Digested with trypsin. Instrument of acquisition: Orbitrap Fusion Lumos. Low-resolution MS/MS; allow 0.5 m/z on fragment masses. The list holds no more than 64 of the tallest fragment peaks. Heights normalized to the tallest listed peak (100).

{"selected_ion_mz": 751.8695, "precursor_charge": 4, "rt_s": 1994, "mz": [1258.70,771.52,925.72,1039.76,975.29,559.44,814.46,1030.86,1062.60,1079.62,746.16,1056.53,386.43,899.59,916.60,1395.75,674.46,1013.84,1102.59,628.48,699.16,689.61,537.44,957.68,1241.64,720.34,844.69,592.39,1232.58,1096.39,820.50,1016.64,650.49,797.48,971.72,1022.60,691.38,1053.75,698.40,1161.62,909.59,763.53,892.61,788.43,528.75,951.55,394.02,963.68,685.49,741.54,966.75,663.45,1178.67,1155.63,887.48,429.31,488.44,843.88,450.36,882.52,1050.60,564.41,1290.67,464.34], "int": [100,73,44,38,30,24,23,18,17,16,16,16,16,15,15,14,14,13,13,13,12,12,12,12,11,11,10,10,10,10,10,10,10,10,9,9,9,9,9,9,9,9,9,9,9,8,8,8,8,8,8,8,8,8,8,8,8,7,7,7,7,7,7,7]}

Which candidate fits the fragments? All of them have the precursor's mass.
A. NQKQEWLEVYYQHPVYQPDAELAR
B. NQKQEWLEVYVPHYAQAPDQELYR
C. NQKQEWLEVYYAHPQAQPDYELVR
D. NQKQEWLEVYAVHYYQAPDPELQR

A

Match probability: 0.99
Assignments:
- y11, 1258.70
- y7, 771.52
- y15^2+, 925.72
- y17^2+, 1039.76
- y16^2+, 975.29
- y5, 559.44
- b6, 814.46
- y9, 1062.60
- b8, 1056.53
- y7^2+, 386.43
- y8, 899.59
- y12, 1395.75
- y6, 674.46
- b5, 628.48
- y12-H2O^2+, 689.61
- y18^2+, 1096.39
- y16^3+, 650.49
- b6-NH3, 797.48
- b16^2+, 1053.75
- y12^2+, 698.40
- y10, 1161.62
- b7-H2O, 909.59
- b11^2+, 741.54
- b9, 1155.63
- y4, 488.44
- y14^2+, 843.88
- y8^2+, 450.36
- y8-NH3, 882.52
- a10, 1290.67
- b7^2+, 464.34